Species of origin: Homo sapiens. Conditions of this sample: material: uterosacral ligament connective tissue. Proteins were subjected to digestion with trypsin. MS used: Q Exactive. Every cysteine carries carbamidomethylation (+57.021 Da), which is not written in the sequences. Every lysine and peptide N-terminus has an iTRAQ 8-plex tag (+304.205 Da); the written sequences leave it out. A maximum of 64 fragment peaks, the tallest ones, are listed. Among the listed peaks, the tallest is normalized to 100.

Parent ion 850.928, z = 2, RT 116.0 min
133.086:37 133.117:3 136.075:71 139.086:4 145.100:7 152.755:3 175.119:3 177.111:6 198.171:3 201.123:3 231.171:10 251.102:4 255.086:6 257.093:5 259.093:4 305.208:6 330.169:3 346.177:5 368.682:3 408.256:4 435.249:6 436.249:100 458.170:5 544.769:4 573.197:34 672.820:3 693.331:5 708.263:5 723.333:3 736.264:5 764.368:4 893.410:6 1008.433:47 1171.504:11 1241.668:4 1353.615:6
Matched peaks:
136.075 Imm-Y
201.123 int. LS
231.171 y2
408.256 a1
436.249 b1
458.170 int. PCAE
573.197 int. PCAED
693.331 b3
764.368 b4
893.410 b5
1008.433 b6
1171.504 b7
1353.615 b9-H2O
Likeliest peptide: MPCAEDYLSVVL (99%)
Modified residues: only the fixed ones
Bond coverage: 7 of 11
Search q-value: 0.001
Cleavage: one end was not made by the enzyme
Stretches of unproven order: P2-C3, L8-V10, V11-L12